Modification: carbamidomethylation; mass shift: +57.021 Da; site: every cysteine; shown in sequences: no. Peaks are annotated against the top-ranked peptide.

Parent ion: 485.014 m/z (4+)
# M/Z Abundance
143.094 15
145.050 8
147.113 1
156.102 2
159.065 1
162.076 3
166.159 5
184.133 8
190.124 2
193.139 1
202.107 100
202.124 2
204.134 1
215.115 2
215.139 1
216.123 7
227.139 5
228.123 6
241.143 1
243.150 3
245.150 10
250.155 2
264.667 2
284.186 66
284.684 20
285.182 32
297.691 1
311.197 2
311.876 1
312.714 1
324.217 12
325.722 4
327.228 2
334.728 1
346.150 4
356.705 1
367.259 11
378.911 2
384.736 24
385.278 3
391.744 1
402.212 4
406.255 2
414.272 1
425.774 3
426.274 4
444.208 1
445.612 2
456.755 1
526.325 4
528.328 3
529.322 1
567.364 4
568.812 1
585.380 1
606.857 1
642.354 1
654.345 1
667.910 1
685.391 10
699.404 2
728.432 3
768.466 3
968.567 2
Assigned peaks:
- 147.113: y1
- 204.134: y2
- 414.272: y4
- 444.208: b4
- 568.812: y11++
- 642.354: y12++
- 654.345: b6
Interpretation: KEGEPLFGAALHCIPLGK (prob. 90%)
Formula: C88H141N23O24S
Calculated monoisotopic mass: 1936.0241 Da
Share of listed intensity explained: 2%
Backbone bonds with an ion: 6 of 17
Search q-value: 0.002
Protein: Rieske (2Fe-2S) domain-containing protein (Esi_0120_0020, D7FIF7)
Order taken from the database: K1-E4, P5-L6, G8-I14, P15-L16

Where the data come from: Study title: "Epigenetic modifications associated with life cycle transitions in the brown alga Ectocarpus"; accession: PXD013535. The sample was sourced from Ectocarpus siliculosus. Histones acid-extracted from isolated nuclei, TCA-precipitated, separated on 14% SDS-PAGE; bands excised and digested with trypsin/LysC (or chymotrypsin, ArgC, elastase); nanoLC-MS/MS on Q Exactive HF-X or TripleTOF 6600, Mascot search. The proteins had been digested by trypsin. The instrument was Q Exactive HF-X, and the fragmentation method was HCD.